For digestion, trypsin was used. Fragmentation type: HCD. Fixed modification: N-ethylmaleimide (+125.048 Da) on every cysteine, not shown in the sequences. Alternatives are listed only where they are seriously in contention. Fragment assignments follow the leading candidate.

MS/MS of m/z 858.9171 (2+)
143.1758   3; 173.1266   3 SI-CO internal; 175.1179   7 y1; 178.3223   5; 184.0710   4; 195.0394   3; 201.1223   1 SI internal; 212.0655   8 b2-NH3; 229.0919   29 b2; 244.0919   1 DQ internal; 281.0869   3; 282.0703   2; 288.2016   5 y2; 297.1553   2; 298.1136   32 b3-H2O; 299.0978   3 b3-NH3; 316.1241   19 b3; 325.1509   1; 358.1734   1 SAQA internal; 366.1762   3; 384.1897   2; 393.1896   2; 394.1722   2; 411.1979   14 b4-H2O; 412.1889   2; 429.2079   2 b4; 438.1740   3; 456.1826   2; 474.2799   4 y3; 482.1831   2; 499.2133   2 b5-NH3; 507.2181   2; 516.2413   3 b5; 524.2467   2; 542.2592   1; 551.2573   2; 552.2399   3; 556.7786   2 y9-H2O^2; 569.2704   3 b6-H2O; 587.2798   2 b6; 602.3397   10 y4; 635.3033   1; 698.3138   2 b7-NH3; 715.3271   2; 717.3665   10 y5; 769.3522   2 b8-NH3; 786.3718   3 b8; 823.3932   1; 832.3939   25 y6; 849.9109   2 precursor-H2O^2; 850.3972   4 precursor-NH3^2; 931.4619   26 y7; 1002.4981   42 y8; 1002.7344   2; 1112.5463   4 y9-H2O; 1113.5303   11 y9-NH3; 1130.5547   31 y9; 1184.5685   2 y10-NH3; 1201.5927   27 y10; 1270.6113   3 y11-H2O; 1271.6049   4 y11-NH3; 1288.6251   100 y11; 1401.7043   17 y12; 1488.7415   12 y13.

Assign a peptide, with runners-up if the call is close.
* NNSISAQAVDDQWLR (confident, 99%)

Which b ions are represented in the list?
b2, b3, b4, b5, b6 and b8.

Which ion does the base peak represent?
What appears at m/z 1288.6251 is y11, namely the last 11 residues (SAQAVDDQWLR), charge 1+.

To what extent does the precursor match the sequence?
A theoretical m/z of 858.9186 puts the error at -1.8 ppm.